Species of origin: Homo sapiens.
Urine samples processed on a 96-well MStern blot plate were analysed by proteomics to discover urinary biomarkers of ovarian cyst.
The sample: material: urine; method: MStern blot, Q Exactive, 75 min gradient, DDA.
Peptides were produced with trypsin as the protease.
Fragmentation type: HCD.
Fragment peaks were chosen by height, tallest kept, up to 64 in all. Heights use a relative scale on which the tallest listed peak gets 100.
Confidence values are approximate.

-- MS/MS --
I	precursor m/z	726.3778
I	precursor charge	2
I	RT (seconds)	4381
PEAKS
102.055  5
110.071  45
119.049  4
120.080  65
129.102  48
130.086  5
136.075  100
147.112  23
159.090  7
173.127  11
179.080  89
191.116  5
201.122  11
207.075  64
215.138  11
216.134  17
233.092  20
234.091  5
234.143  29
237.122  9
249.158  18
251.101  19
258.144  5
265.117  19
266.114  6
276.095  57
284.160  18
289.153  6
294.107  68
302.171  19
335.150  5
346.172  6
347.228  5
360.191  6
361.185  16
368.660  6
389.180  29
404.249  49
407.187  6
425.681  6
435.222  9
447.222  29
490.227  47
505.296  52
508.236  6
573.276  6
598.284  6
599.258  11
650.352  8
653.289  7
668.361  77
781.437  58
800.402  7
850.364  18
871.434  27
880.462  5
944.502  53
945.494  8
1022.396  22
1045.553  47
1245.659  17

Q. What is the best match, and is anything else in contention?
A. (+43.01)-YSLTYIYTGLSK
Confidence in the match: 99%

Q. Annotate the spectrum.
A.
129.10,y1-H2O
130.09,y1-NH3
136.08,imm(Y)
147.11,y1
173.13,int SL-CO
179.08,a1
201.12,int SL
207.08,b1
215.14,int LT
216.13,y2-H2O
234.14,y2
237.12,int TY-CO
258.14,int GLS
265.12,int TY
266.11,a2
276.10,b2-H2O
284.16,int SLT-H2O
294.11,b2
302.17,int SLT
347.23,y3
389.18,b3-H2O
404.25,y4
407.19,b3
435.22,int IYTG
490.23,b4-H2O
505.30,y5
508.24,b4
650.35,y6-H2O
653.29,b5-H2O
668.36,y6
781.44,y7
944.50,y8
1045.55,y9
1245.66,y11

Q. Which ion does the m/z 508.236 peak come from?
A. m/z 508.236 represents b4, namely the first 4 residues (YSLT), charge 1+.

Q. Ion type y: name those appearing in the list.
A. y1, y2, y3, y4, y5, y6, y7, y8, y9 and y11.

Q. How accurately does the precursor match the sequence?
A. From the calculated m/z, 726.3745, an error of +4.6 ppm follows.

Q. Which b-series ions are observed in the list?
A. b1, b2, b3 and b4.